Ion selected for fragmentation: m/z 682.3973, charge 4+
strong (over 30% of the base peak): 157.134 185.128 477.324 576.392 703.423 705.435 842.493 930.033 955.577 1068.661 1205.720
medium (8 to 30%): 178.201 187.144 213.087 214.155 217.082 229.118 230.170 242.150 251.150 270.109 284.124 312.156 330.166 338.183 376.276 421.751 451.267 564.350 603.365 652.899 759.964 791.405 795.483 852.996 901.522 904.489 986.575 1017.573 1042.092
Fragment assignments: y1 (376.276); y2 (477.324); y3 (576.392); y4 (705.435); y5 (842.493); y5^2 (421.751); y6 (955.577); y7 (1068.661); y8 (1205.720); y8^2 (603.365); y9^2 (652.899); y10^2 (703.423); y11^2 (759.964); y12^2 (795.483); y13^2 (852.996); y14^2 (901.522); y15^2 (930.033); y16^2 (986.575); b2 (185.128); y17-NH3^2 (1042.092); a2 (157.134); PD internal (213.087); LQ-CO internal (214.155); DT internal (217.082); LD internal (229.118); LQ internal (242.150); HL internal (251.150); GPD internal (270.109); PDA internal (284.124); LDT-H2O internal (312.156); LDT internal (330.166); TVH internal (338.183); LTVH internal (451.267); intact tag (230.170)
Candidate peptides:
#1 ALLDTLQLGPDALTVHLIHEVTK[TMT6plex] (confidence 0.99)
Modifications: a TMT 6/10/11-plex tag on K23 | Mass error: +0.7 ppm | Share of listed intensity explained: 92% | Backbone bonds with an ion: 17 of 22 | Species: Mus musculus | Neutral mass: 2725.560 Da

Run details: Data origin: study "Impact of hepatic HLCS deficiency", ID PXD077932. The biological material was derived from Mus musculus. Recorded for this sample: run type: fraction series; material: liver; genotype: Hlcs floxed; time: 24 h fasted; tmt mix: eGFP-injected control and iCre-injected Hlcs liver knockout; fraction: 8. Proteins were cut into peptides with trypsin. The instrument in this experiment was Orbitrap Fusion Lumos; ions were fragmented by HCD.